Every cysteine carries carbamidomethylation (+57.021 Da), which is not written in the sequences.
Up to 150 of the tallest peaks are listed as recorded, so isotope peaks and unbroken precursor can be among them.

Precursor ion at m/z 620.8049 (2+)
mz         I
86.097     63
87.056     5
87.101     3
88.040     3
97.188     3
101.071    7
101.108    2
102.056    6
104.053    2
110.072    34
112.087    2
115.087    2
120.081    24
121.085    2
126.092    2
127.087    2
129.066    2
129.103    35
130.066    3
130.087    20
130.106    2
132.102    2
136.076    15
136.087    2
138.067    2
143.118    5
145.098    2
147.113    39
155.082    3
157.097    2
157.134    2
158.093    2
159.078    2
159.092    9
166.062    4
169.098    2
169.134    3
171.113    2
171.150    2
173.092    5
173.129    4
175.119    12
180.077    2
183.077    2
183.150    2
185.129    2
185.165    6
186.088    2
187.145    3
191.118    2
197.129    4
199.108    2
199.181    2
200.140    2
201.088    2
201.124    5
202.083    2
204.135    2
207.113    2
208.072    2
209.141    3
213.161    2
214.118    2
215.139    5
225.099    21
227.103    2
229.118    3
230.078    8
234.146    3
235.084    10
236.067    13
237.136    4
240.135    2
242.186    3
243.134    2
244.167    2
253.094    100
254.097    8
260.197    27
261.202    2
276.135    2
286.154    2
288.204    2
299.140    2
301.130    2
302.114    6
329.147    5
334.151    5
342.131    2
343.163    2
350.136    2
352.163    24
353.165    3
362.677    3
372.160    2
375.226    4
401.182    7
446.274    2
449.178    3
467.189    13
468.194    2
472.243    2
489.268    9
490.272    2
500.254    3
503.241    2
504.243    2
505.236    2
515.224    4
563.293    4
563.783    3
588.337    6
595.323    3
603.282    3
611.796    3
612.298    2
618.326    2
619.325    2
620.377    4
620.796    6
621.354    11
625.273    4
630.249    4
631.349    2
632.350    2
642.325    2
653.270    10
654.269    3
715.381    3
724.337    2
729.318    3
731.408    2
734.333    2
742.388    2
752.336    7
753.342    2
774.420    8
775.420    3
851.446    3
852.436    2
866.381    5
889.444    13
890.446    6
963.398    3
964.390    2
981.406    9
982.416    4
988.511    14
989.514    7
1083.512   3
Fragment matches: 147.11: y1 +K | 260.20: y2 +I | 375.23: y3 +D | 489.27: y4 +N | 588.34: y5 +V | 774.42: y6 +W | 889.44: y7 +D | 988.51: y8 +V | 563.29: y9^2 +H | 253.09: b2 +DH | 352.16: b3 +V | 467.19: b4 +D | 653.27: b5 +W | 752.34: b6 +V | 866.38: b7 +N | 981.41: b8 +D | 129.10: y1-H2O | 130.09: y1-NH3 | 242.19: y2-H2O | 472.24: y4-NH3 | 235.08: b2-H2O | 334.15: b3-H2O | 449.18: b4-H2O | 734.33: b6-H2O | 963.40: b8-H2O | 964.39: b8-NH3 | 88.04: a1 | 225.10: a2 | 625.27: a5 | 611.80: precursor-H2O^2 | 201.12: int. DI-CO | 202.08: int. ND-CO | 209.14: int. HV-CO | 214.12: int. VN | 229.12: int. DI | 230.08: int. ND | 237.14: int. HV | 286.15: int. WV | 302.11: int. DW | 329.15: int. VND | 343.16: int. NDI | 401.18: int. VDW | 500.25: int. VDWV | 515.22: int. DWVN | 86.10: L/I immonium | 87.06: N immonium | 101.11: K immonium | 110.07: H immonium | 159.09: W immonium | 87.10: L/I immonium 13C | 130.11: y1-H2O 13C | 254.10: b2 13C | 261.20: y2 13C | 353.17: b3 13C | 468.19: b4 13C | 490.27: y4 13C | 612.30: precursor-H2O^2 13C | 654.27: b5 13C | 753.34: b6 13C | 775.42: y6 13C | 890.45: y7 13C | 982.42: b8 13C | 989.51: y8 13C
Proposed sequence: DHVDWVNDIK
Confidence in the match: 99%
Modifications: none; Formula: C55H81N15O18; Error: +5.5 ppm; Matched intensity: 69%; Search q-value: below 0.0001; Protein match: 1-Cys peroxiredoxin (GEV33_013510, A0A8J6H714); Location: 76-85

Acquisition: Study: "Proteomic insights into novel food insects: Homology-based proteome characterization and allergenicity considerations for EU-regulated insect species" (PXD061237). Experimental condition: material: dried whole insect powder. The proteins had been digested by trypsin. Run on Q Exactive HF.